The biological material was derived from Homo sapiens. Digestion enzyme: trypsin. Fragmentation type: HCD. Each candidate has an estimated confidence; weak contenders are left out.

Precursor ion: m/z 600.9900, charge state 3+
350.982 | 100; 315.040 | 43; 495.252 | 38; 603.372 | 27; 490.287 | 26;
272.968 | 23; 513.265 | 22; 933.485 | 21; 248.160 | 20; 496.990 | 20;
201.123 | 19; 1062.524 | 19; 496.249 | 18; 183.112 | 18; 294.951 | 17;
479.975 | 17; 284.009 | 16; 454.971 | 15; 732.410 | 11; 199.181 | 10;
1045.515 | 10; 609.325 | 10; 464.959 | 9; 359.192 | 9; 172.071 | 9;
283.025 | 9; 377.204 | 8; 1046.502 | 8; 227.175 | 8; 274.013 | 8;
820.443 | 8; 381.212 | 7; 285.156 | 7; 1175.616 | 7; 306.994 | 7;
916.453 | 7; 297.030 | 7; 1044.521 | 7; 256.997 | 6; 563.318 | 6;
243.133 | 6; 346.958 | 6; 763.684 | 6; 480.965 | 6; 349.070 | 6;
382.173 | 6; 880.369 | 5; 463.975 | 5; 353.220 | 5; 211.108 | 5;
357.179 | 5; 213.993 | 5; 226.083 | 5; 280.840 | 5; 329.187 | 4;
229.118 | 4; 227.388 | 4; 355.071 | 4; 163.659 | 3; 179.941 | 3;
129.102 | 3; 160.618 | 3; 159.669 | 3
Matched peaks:
248.160,y2
377.204,y3
490.287,y4
603.372,y5
732.410,y6
933.485,y8
1062.524,y9
1175.616,y10
229.118,b2
513.265,b5
129.102,y1-H2O
359.192,y3-H2O
916.453,y8-NH3
1044.521,y9-H2O
1045.515,y9-NH3
211.108,b2-H2O
382.173,b4-H2O
495.252,b5-H2O
609.325,b6-NH3
201.123,a2
285.156,int GNL
357.179,int LEN
Putative peptide: EVGNLLLENSQ[Deamidated]LLETK
P(correct): 0.90
Alternatives: EVGNLLLEN[Deamidated]SQLLETK (0.05)
Localization is not certain.
Molecular formula: C78H133N19O29 | Monoisotopic mass: 1799.9517 Da | Precursor mass error: -1.9 ppm | Intensity explained: 38% | Measured neutral mass: 1799.948 Da | Residues the ladder does not order: E1-V2, G3-L5, N9-S10, T15-K16